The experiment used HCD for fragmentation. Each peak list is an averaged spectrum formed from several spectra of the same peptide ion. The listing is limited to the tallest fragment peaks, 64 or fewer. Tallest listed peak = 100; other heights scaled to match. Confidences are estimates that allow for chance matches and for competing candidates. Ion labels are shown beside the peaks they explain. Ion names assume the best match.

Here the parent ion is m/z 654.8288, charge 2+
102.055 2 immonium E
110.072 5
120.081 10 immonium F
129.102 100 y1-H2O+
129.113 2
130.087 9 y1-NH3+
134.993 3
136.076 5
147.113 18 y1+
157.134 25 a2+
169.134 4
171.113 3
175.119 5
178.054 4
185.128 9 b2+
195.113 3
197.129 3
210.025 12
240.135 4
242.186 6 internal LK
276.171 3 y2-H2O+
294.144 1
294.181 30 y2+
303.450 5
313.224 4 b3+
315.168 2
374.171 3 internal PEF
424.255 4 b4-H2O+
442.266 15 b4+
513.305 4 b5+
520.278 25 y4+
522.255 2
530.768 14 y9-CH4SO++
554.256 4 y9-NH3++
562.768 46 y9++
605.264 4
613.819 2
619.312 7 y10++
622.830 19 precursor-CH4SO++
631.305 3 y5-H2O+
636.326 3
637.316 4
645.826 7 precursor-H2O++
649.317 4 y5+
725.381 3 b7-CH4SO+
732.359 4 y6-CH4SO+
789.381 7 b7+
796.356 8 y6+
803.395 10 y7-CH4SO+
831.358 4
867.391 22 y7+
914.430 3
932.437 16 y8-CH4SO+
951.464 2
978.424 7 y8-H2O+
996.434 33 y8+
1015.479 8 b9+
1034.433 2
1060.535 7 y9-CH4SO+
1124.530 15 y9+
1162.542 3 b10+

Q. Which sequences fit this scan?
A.
- ALKEAM(ox)EPEFK [99%]

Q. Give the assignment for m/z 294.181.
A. Peak at m/z 294.181, assigned y2+: the last 2 residues (FK), charge 1+.